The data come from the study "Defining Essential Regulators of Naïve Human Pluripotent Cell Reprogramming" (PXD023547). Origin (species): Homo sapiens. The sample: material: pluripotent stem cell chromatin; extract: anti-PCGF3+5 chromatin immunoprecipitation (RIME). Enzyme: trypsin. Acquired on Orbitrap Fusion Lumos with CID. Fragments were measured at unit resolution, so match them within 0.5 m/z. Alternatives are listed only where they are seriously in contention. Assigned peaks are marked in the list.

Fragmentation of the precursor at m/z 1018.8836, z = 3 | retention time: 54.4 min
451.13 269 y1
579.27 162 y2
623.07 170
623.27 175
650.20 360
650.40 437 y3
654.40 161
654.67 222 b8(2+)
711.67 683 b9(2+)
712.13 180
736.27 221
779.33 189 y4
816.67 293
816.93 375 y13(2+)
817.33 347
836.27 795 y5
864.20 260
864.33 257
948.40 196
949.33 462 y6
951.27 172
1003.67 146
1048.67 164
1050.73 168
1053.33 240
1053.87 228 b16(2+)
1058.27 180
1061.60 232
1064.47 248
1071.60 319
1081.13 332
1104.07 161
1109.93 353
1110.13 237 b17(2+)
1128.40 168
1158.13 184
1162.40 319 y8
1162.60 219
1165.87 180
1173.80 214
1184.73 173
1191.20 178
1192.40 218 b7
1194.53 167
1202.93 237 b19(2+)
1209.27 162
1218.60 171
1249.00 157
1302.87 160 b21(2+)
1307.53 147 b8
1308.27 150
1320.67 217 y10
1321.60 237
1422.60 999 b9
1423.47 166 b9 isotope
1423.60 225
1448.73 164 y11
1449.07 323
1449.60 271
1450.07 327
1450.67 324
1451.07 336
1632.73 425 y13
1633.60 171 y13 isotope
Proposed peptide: [TMTpro]-GFIQSLK[Glutaryl]DDPSQSANVLGEAQK[TMTpro] (90%)
Molecular formula: C121[13C]14H218N30[15N]4O45; Calculated monoisotopic mass: 3053.6166 Da; Error: +4.0 ppm; Matched intensity: 43%; Observed mass: 3053.629 Da; Residues the ladder does not order: G1-K7, P10-S11, S13-A14, N15-V16